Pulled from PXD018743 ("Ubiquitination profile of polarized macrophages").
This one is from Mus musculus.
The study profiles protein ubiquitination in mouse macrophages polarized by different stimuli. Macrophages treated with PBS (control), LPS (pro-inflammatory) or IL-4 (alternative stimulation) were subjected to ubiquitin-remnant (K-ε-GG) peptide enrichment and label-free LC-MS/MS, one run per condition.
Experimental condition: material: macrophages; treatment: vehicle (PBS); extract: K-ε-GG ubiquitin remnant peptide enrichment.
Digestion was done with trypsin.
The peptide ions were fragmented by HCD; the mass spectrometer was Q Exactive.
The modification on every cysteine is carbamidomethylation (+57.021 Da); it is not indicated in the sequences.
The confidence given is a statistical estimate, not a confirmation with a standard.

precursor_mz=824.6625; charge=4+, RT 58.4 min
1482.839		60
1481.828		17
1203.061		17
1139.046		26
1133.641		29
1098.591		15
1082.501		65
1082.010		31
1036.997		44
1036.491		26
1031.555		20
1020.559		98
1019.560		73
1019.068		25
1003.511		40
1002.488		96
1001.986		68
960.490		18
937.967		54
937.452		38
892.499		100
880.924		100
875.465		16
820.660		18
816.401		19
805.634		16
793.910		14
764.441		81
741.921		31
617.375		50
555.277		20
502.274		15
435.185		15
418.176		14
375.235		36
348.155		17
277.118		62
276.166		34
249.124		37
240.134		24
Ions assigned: y6+ 892.499, b17++ 880.924, y7+ 1020.559, b19++ iso1 1002.488, y5+ 764.441, b19++ 1001.986, y4+ 617.375, y3+ 375.235, y2+ 276.166, b20++ 1082.010, y8+ 1133.641, b3-H2O+ 240.134, b16++ 816.401, y6-NH3+ 875.465, y7-NH3++ 502.274, b4+ 418.176
Call: ASVCPHEGVPRPSGSLELECLQQFK[GG]VTR
Confidence: 0.90
Elemental formula: C140H227N43O45S2
Share of listed intensity explained: 51%
Bond coverage: 11 of 27
Organism: Mus musculus
Order taken from the database: A1-C4, P5-L16, L18-E19, T27-R28